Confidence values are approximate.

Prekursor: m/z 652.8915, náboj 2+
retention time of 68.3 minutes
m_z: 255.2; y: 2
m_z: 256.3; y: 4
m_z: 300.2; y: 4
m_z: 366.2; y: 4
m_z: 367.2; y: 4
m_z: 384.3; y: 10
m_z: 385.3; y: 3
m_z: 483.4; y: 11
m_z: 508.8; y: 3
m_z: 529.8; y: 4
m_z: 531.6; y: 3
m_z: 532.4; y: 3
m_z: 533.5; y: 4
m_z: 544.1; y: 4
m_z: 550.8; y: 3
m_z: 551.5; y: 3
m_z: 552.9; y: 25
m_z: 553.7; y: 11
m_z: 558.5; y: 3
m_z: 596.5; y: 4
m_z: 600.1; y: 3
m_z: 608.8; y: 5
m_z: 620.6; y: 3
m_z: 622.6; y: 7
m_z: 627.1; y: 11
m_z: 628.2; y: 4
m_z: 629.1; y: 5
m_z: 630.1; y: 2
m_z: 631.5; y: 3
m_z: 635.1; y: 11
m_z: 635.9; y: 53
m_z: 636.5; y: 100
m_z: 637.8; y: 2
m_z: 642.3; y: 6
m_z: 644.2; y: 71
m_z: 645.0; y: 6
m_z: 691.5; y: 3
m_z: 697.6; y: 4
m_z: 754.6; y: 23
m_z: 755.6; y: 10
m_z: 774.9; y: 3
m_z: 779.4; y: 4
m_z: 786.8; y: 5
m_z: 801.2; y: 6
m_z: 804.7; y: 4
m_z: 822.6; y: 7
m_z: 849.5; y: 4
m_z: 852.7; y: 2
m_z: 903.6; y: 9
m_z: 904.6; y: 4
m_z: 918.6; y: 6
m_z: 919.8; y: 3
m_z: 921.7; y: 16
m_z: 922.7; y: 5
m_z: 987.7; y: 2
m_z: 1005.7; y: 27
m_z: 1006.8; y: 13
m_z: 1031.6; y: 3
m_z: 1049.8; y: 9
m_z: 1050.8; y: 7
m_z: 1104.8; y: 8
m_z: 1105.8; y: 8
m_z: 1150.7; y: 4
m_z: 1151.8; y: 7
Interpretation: VLATVTK[+8.0142]TVGGDK[+8.0142]
Confidence: 25%
Annotated peaks:
a3: 256.3
y4-18: 366.2
y4: 384.3
y5: 483.4
p-18^2: 644.2
b8: 822.6
b9-18 or y9-17: 903.6
b9: 921.7
b9 13C: 922.7
b12: 1150.7

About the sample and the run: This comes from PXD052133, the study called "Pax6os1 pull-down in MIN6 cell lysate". Sample species: Mus musculus. Protease used: trypsin. Instrument: Orbitrap Fusion, CID. Fragment m/z values are accurate only to about 0.5.